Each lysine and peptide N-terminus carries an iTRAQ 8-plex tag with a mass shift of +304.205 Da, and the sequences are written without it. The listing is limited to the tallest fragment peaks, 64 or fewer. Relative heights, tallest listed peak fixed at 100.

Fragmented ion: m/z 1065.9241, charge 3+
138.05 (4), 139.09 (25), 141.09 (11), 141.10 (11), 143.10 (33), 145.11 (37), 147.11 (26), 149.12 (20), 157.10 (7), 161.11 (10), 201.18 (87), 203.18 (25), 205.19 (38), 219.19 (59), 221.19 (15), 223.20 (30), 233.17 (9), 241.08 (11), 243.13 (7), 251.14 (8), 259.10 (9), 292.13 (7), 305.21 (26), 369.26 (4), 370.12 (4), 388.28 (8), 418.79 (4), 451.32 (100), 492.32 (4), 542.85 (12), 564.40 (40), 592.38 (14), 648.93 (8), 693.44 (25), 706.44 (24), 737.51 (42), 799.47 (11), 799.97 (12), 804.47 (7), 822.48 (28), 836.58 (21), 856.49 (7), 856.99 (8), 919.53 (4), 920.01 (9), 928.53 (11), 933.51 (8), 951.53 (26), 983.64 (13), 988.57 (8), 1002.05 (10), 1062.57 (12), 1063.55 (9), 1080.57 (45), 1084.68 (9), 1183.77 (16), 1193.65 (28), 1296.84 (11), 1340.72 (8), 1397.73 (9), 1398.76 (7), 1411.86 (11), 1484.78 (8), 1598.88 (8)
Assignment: KVFTVLDADNSGFIEEEELK
Est. probability: 99%
Mods: only the fixed ones; Molecular formula: C123[13C]21H231N32[15N]3O45; Calculated mass: 3194.7479 Da; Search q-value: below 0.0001; From protein: Parvalbumin (A0A3Q1EBK5); Location: 46-65; Order not shown by the fragments: A8-D9
Peak identities:
138.05 4 none
139.09 25 none
141.09 11 none
141.10 11 none
143.10 33 none
145.11 37 none
147.11 26 none
149.12 20 none
157.10 7 none
161.11 10 none
201.18 87 none
203.18 25 none
205.19 38 none
219.19 59 none
221.19 15 none
223.20 30 none
233.17 9 none
241.08 11 none
243.13 7 int(IE)
251.14 8 none
259.10 9 none
292.13 7 int(SGF)
305.21 26 cleaved tag
369.26 4 b1++
370.12 4 none
388.28 8 none
418.79 4 b2++
451.32 100 y1
492.32 4 b3++
542.85 12 b4++
564.40 40 y2
592.38 14 b5++
648.93 8 b6++
693.44 25 y3
706.44 24 b7++
737.51 42 b1
799.47 11 b9++
799.97 12 b9++ 13C
804.47 7 y4-H2O
822.48 28 y4
836.58 21 b2
856.49 7 b10++
856.99 8 b10++ 13C
919.53 4 b12-H2O++
920.01 9 b12-NH3++
928.53 11 b12++
933.51 8 y5-H2O
951.53 26 y5
983.64 13 b3
988.57 8 none
1002.05 10 b13++
1062.57 12 y6-H2O
1063.55 9 y6-NH3
1080.57 45 y6
1084.68 9 b4
1183.77 16 b5
1193.65 28 y7
1296.84 11 b6
1340.72 8 y8
1397.73 9 y9
1398.76 7 none
1411.86 11 b7
1484.78 8 y10
1598.88 8 none

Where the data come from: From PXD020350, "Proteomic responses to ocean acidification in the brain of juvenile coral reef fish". In terms of species, the sample is from Acanthochromis polyacanthus. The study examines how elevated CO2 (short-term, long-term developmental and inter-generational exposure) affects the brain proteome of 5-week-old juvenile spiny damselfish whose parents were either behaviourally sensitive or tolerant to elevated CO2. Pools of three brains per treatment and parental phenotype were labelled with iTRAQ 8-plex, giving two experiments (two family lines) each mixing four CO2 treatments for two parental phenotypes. The enzyme used for digestion was trypsin. Measured on Q Exactive HF.